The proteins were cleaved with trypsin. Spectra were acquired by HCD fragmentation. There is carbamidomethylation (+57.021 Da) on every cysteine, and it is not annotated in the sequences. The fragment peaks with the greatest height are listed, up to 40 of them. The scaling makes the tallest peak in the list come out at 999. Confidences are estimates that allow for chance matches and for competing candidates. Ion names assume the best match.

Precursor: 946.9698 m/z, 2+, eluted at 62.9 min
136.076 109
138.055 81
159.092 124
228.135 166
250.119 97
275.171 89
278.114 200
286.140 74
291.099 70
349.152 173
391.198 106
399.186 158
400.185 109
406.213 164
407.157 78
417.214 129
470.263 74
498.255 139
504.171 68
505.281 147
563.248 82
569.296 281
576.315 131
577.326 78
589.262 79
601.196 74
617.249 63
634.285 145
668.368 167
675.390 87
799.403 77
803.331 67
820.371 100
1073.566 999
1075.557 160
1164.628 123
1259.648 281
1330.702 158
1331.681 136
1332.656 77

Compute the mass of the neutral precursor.
Subtract 1.00728 from the m/z and multiply the result by 2: 1891.925 Da.

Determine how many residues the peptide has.
18 residues long.

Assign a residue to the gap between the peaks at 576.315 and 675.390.
Measured gap 99.075 versus residue mass 99.068: a match to valine (V).

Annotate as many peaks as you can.
y(3) +GAK = 275.171 | y(4) +M = 406.213 | y(5) +V = 505.281 | y(6) +A = 576.315 | y(7) +V = 675.390 | y(11) = 1073.566 | y(12) +W = 1259.648 | y(13) +A = 1330.702 | b(3) +GDI = 286.140 | b(4) +N = 400.185 | b(5) +Y = 563.248 | b(6) +A = 634.285 | b(7) +W = 820.371 | b(6)-NH3 = 617.249 | b(7)-NH3 = 803.331 | int(IN) = 228.135 | int(NY-CO) = 250.119 | int(NY) = 278.114 | int(NYA) = 349.152 | int(INY) = 391.198 | int(PTAE) = 399.186 | int(PTAEV) = 498.255 | int(PTAEVA) = 569.296 | imm Y = 136.076 | imm W = 159.092

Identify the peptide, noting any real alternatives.
GDINYAWPTAEVAVMGAK (confident)

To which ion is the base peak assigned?
It is y(11) at m/z 1073.566: the last 11 residues (PTAEVAVMGAK), charge 1+.

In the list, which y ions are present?
y3, y4, y5, y6, y7, y11, y12 and y13.